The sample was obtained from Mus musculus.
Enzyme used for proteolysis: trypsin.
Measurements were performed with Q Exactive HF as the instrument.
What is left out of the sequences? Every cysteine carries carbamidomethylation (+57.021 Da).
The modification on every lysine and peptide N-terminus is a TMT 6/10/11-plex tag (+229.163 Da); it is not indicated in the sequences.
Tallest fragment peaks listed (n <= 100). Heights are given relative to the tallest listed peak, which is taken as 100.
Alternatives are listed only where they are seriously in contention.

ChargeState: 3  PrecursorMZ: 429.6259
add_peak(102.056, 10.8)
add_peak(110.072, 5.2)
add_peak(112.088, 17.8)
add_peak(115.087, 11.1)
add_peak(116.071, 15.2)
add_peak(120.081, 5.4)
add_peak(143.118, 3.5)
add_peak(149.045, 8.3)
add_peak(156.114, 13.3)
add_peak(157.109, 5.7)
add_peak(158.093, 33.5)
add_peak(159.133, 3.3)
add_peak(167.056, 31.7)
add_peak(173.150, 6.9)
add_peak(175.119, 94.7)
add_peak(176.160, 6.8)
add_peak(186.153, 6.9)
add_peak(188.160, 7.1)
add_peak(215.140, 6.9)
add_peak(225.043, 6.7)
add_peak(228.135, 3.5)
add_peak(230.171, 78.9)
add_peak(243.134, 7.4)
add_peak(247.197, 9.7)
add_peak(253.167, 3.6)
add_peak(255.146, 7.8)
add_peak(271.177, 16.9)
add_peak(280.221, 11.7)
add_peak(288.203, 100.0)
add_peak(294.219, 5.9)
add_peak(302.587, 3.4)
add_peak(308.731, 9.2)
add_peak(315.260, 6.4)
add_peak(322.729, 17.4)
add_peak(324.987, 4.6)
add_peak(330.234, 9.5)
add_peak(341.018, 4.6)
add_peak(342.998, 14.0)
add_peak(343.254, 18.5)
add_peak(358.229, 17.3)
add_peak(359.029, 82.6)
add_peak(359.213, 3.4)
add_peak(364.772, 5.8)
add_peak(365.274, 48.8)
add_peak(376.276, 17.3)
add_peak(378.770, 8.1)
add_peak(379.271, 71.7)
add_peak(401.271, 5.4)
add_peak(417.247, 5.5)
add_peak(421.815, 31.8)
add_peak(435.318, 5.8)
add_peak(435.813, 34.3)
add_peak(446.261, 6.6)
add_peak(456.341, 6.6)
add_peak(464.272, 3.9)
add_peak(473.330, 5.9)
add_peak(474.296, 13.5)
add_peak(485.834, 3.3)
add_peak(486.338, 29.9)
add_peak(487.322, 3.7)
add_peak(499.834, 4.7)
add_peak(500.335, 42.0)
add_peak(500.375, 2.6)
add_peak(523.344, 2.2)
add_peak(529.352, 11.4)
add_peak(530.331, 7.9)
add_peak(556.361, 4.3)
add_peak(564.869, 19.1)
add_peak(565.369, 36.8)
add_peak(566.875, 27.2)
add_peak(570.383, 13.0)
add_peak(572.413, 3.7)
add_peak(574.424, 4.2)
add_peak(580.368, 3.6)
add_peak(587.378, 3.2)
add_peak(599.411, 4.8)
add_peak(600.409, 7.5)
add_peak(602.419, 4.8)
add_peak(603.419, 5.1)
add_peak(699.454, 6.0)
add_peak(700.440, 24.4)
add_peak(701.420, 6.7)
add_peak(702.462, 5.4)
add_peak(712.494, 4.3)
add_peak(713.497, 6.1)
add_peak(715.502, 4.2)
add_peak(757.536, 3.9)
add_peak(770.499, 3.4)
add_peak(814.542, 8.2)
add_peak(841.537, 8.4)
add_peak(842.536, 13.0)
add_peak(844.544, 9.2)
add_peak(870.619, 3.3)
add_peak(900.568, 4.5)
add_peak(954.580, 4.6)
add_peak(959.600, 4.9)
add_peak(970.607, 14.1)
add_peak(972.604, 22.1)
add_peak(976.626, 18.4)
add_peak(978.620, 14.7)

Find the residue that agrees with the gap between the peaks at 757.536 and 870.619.
With a residue mass of 113.084, leucine or isoleucine (L/I) matches the gap of 113.083.

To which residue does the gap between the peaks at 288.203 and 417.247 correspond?
Taking the difference yields 129.044, in agreement with glutamate (E), residue mass 129.043.

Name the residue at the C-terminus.
Arginine (R).

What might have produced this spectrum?
1) KGLLELR (0.99)

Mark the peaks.
y1 = 175.119, y2 = 288.203, y3 = 417.247, y4 = 530.331, y6 = 700.440, b1²⁺ = 294.219, b2²⁺ = 322.729, b3 = 757.536, b3²⁺ = 379.271, b4 = 870.619, b4²⁺ = 435.813, b5²⁺ = 500.335, y1-H2O = 157.109, y1-NH3 = 158.093, y2-NH3 = 271.177, imm(E) = 102.056, imm(R-NH3) = 112.088, whole tag = 230.171

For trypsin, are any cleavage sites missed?
The number of missed sites is 1: after K1.

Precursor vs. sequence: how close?
The calculated m/z equals 429.6235; accordingly, the error equals +5.5 ppm.